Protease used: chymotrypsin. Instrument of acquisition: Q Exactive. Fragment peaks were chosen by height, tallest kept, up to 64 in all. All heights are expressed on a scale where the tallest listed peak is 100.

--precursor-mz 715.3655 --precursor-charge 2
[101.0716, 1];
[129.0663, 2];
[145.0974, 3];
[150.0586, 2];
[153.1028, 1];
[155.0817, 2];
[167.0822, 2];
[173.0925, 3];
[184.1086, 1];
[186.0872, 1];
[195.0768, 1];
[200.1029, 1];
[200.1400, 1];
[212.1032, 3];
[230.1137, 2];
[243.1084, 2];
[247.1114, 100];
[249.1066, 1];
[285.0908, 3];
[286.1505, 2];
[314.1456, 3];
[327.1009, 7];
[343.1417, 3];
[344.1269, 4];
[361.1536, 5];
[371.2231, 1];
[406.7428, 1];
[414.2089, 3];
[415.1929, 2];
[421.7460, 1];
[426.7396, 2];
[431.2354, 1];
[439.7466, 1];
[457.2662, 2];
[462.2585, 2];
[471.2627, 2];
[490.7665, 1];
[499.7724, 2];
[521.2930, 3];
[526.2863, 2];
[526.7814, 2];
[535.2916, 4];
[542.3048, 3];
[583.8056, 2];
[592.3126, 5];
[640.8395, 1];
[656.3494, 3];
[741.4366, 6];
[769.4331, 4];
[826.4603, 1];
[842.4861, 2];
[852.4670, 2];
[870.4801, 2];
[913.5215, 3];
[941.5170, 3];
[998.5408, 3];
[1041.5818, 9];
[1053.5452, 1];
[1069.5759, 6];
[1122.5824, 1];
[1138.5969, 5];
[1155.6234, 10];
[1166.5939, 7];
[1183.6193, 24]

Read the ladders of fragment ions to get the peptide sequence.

The neutral mass of the precursor (m/z 715.3655, 2+) is 1428.716 Da.

y series, C-terminal residue first, counted from water plus a proton (19.018):
y1 150.0586: +131.0408 = M
y2 247.1114: +97.0528 = P
y3 361.1536: +114.0422 = N
Gap between the last y ion and the whole peptide (MH+): 1068.57 = unidentified residues

Series: b; read from: N-terminus; start: a proton (1.007):
b2 286.1505: +285.1432 = a gap that could be E + R, or V + W
b ion 414.2089: +128.0584 = a gap that could be Q, or A + G
b ion 542.3048: +128.0959 = K
b ion 656.3494: +114.0446 = N
b ion 769.4331: +113.0837 = L/I
b ion 870.4801: +101.0470 = T
b ion 941.5170: +71.0369 = A
b ion 998.5408: +57.0238 = G
b ion 1069.5759: +71.0351 = A
b ion 1183.6193: +114.0434 = N
MH+ - H2O - last b ion: 228.09 = a gap that could be D + L/I, or E + V, or M + P, or N + N

Together the steps give (285.1432 Da)(128.0584 Da)KNLTAGANPM, with each open stretch written as its mass. Leu and Ile weigh the same, so both are written L.

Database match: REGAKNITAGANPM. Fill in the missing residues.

285.1432 Da is RE, whose residues add up to 285.144.
128.0584 Da is GA, whose residues add up to 128.059.
Total: 1428.714 Da calculated, 1428.716 Da from the precursor.

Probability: 99%
Assignments:
m/z 101.0716: int. GA-28
m/z 129.0663: int. GA
m/z 145.0974: int. TA-28
m/z 150.0586: y1
m/z 155.0817: int. TA-18
m/z 173.0925: int. TA
m/z 184.1086: int. NP-28
m/z 186.0872: int. AN
m/z 200.1029: int. AGA
m/z 200.1400: int. AK
m/z 212.1032: int. NP
m/z 230.1137: int. TAG
m/z 243.1084: int. GAN
m/z 247.1114: y2
m/z 286.1505: b2
m/z 314.1456: int. AGAN
m/z 343.1417: y3-18
m/z 344.1269: y3-17
m/z 361.1536: y3
m/z 414.2089: b4
m/z 426.7396: b8-18^2
m/z 462.2585: b9-18^2
m/z 471.2627: b9^2
m/z 490.7665: b10-18^2
m/z 499.7724: b10^2
m/z 526.2863: b11-18^2
m/z 526.7814: b11-17^2
m/z 535.2916: b11^2
m/z 542.3048: b5
m/z 583.8056: b12-17^2
m/z 592.3126: b12^2
m/z 640.8395: b13^2
m/z 656.3494: b6
m/z 741.4366: a7
m/z 769.4331: b7
m/z 842.4861: a8
m/z 852.4670: b8-18
m/z 870.4801: b8
m/z 913.5215: a9
m/z 941.5170: b9
m/z 998.5408: b10
m/z 1041.5818: a11
m/z 1069.5759: b11
m/z 1155.6234: a12
m/z 1166.5939: b12-17
m/z 1183.6193: b12